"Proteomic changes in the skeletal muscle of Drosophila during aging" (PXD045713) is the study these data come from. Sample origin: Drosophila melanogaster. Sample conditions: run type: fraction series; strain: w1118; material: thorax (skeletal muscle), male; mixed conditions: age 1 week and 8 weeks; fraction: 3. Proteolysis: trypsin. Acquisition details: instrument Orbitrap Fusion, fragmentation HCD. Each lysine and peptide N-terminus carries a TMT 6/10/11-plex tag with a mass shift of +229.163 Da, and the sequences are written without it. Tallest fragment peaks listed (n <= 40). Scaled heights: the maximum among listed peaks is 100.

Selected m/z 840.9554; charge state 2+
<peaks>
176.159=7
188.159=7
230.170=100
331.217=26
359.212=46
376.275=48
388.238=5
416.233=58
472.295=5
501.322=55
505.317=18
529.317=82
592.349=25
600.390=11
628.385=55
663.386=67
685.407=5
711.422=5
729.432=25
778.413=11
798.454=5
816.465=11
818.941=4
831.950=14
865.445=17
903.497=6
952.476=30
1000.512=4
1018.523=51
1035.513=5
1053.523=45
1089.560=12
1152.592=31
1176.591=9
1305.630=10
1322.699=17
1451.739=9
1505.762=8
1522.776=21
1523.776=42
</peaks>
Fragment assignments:
230.170  cleaved tag
331.217  a1
359.212  b1
376.275  y1
388.238  a2
416.233  b2
501.322  a3
505.317  y2
529.317  b3
592.349  y3
600.390  a4
628.385  b4
663.386  y4
711.422  b5-H2O
729.432  b5
778.413  y5
798.454  b6-H2O
816.465  b6
831.950  p-H2O^2
865.445  y6
903.497  b7
952.476  y7
1000.512  b8-H2O
1018.523  b8
1035.513  y8-H2O
1053.523  y8
1089.560  b9
1152.592  y9
1176.591  b10
1305.630  b11
1322.699  y11
Call: EGIVTSSDASEK (99%)
Modified residues: only the fixed ones
Chemical formula: C65[13C]8H123N15[15N]2O27
Monoisotopic mass: 1679.8983 Da
Bonds covered: 11 of 11
Source protein: Heat shock protein 75 kDa, mitochondrial (Trap1, A1Z6L9)
Protein's organism: Drosophila melanogaster
Residues the ladder does not order: none